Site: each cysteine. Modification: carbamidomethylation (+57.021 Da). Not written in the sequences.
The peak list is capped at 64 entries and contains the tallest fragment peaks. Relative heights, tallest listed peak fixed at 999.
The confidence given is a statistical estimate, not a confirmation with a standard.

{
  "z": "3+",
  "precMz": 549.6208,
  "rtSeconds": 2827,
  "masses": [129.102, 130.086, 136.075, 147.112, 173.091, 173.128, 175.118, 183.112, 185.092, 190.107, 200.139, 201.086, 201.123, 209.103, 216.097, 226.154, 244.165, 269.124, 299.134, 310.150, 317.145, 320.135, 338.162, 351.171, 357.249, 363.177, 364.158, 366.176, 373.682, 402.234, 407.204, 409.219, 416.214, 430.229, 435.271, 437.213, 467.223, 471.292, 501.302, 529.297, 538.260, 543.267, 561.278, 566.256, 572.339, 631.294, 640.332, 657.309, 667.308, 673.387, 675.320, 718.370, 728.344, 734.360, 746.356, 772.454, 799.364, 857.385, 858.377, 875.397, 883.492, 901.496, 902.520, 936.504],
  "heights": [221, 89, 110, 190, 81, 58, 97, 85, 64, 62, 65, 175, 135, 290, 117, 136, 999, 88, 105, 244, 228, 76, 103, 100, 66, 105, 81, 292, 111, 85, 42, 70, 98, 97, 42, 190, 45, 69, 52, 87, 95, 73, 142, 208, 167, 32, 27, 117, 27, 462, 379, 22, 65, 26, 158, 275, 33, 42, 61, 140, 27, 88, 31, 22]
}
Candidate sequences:
#1 AHTPPGNAEVTTNIPK | very high, 98%
Mods: none
Calculated mass: 1645.8424 Da
Error: -1.1 ppm
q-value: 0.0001
Protein match: Volume-regulated anion channel subunit LRRC8D (LRRC8D, Q7L1W4)
Residues: 66-81
Taxon: Homo sapiens
Stretches of unproven order: A1-H2, P5-G6
Assigned peaks: 147.112 y1, 244.165 y2, 357.249 y3, 471.292 y4, 572.339 y5, 673.387 y6, 772.454 y7, 901.496 y8, 209.103 b2, 310.150 b3, 407.204 b4, 561.278 b6, 675.320 b7, 338.162 b7^2, 746.356 b8, 373.682 b8^2, 875.397 b9, 538.260 b11^2, 129.102 y1-18, 130.086 y1-17, 226.154 y2-18, 883.492 y8-18, 543.267 b6-18, 657.309 b7-18, 728.344 b8-18, 857.385 b9-18, 858.377 b9-17, 173.091 internal-AE-28, 173.128 internal-VT-28, 183.112 internal-VT-18, 201.086 internal-AE, 201.123 internal-VT, 216.097 internal-TN, 269.124 internal-PGN, 299.134 internal-TTN-18, 317.145 internal-TTN, 366.176 internal-PPGN, 416.214 internal-VTTN, 430.229 internal-TTNI, 437.213 internal-PPGNA, 566.256 internal-PPGNAE

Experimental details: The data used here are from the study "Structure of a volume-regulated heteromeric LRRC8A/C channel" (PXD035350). The study's record names Homo sapiens and Mus musculus. Affinity-purified complexes digested with iST kit, heavy peptides spiked in; nanoUPLC C18 column, 60 min gradient, Orbitrap Exploris 480 in PRM mode and DDA. Cleaved with trypsin. Recorded on Orbitrap Exploris 480.